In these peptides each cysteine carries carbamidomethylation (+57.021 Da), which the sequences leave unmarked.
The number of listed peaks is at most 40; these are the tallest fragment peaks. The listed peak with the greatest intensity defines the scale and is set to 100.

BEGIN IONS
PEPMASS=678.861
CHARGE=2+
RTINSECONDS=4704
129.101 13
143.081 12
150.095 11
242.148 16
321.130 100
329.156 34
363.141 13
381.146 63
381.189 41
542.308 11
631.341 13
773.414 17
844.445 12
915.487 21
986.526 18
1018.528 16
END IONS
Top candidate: AAVEAAAAAAAEAAAK
Match confidence: 90%
Mods: none
Intensity explained: 30%
Bond coverage: 7 of 15
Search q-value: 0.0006
Taxon: Chlamydomonas reinhardtii
Measured neutral mass: 1355.707 Da
Order taken from the database: A10-K16
Fragment ions: 129.10 is y1-H2O, 143.08 is b2, 242.15 is b3, 631.34 is y7, 773.41 is y9, 844.45 is y10, 915.49 is y11, 986.53 is y12

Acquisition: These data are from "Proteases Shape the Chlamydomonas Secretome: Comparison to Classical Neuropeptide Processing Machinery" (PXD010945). The sample under study is from Chlamydomonas reinhardtii. The sample: material: soluble secretome of mating gametes; extract: SDS-PAGE gel slice, tryptic digest. Cleaved with trypsin. Tandem mass spectra were obtained on Orbitrap Fusion.